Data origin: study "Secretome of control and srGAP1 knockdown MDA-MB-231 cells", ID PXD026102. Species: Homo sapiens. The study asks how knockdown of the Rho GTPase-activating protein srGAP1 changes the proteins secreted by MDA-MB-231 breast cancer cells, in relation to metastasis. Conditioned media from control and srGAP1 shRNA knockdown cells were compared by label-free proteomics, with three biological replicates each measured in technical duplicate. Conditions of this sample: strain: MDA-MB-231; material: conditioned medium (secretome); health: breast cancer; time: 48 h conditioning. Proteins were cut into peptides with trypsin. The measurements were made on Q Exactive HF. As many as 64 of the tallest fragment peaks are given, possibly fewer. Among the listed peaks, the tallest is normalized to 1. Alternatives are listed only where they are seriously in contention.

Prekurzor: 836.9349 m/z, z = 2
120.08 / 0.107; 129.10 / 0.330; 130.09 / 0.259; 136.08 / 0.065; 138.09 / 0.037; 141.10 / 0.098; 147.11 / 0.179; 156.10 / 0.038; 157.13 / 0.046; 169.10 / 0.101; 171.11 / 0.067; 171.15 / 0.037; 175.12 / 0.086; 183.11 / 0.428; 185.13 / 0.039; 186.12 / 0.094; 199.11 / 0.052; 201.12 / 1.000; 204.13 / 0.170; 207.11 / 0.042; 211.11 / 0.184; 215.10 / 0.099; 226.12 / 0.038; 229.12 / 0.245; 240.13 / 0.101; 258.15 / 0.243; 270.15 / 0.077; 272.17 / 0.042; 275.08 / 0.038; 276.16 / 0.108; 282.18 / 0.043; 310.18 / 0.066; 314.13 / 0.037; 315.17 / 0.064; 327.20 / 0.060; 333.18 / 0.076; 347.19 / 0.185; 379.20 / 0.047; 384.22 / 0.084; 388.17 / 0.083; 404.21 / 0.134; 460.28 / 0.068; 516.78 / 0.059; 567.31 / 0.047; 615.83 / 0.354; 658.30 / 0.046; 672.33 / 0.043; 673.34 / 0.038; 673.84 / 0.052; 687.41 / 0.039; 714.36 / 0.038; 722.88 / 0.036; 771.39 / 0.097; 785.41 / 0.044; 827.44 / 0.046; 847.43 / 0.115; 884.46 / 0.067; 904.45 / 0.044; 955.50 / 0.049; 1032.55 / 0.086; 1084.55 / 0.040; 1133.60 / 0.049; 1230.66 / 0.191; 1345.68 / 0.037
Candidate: EVVDPTK[Carbamidomethyl]C[Carbamidomethyl]NLLAEK 0.90
Modifications: carbamidomethylation on K7 and carbamidomethylation on C8
Molecular formula: C71H121N19O25S
Mass error: +3.0 ppm
Explained intensity: 67%
Backbone bonds with an ion: 11 of 13
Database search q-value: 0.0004
Protein match: Alpha-2-HS-glycoprotein (AHSG, P12763)
Residues: 212-225
Organism: Bos taurus
Observed mass: 1671.855 Da
Order taken from the database: E1-V2, N9-L10
Annotated peaks:
- y1-H2O, 129.10
- y1-NH3, 130.09
- y1, 147.11
- int. LA-CO, 157.13
- int. PT-CO, 171.11
- int. LA, 185.13
- int. PT, 199.11
- a2, 201.12
- b2-H2O, 211.11
- int. VD, 215.10
- b2, 229.12
- y2-H2O, 258.15
- int. C[Carbamidomethyl]N, 275.08
- y2, 276.16
- b3-H2O, 310.18
- int. DPT, 314.13
- y3, 347.19
- int. PTK[Carbamidomethyl], 384.22
- int. C[Carbamidomethyl]NL, 388.17
- y4, 460.28
- y8 2+, 516.78
- y9 2+, 567.31
- y10 2+, 615.83
- int. PTK[Carbamidomethyl]C[Carbamidomethyl]N, 658.30
- y11 2+, 673.34
- y11 2+ iso1, 673.84
- y6, 687.41
- y12-NH3 2+, 714.36
- y12 2+, 722.88
- int. PTK[Carbamidomethyl]C[Carbamidomethyl]NL, 771.39
- y7, 847.43
- y8, 1032.55
- y9, 1133.60
- y10, 1230.66
- y11, 1345.68